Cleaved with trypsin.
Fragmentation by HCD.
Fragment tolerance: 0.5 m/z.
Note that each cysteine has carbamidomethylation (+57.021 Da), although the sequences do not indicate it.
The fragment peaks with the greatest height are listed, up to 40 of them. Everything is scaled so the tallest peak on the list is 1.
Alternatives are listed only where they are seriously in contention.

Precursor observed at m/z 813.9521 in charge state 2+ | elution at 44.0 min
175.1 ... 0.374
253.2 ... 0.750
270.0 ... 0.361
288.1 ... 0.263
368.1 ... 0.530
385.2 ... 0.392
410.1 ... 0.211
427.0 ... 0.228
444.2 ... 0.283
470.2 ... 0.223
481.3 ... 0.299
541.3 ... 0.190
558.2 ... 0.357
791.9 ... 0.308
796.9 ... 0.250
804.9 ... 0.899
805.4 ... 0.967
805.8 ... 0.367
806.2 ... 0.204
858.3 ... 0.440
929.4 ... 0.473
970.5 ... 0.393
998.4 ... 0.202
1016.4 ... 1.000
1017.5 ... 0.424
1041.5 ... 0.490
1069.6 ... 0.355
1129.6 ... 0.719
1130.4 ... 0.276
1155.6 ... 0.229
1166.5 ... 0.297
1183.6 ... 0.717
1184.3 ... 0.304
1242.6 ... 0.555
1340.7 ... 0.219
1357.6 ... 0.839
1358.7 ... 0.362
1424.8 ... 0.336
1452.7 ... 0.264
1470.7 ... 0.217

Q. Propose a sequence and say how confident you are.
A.
#1 IRDLLSANSVNPATR 0.99

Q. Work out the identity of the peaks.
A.
| m/z | ion |
|---|---|
| 175.1 | y1 |
| 444.2 | y4 |
| 558.2 | y5 |
| 858.3 | y8 |
| 929.4 | y9 |
| 1016.4 | y10 |
| 1129.6 | y11 |
| 1242.6 | y12 |
| 1357.6 | y13 |
| 270.0 | b2 |
| 385.2 | b3 |
| 970.5 | b9 |
| 1069.6 | b10 |
| 1183.6 | b11 |
| 1452.7 | b14 |
| 541.3 | y5-NH3 |
| 998.4 | y10-H2O |
| 253.2 | b2-NH3 |
| 368.1 | b3-NH3 |
| 481.3 | b4-NH3 |
| 1166.5 | b11-NH3 |
| 470.2 | a4 |
| 1155.6 | a11 |
| 805.4 | precursor-H2O(2+) |
| 1017.5 | y10 13C |
| 1130.4 | y11 13C |
| 1358.7 | y13 13C |

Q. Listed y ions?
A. y1, y4, y5, y8, y9, y10, y11, y12 and y13.

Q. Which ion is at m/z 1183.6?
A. m/z 1183.6 is b11: the first 11 residues (IRDLLSANSVN), charge 1+.

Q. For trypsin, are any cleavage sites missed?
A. missed=1; after R2.

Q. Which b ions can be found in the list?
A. b2, b3, b9, b10, b11 and b14.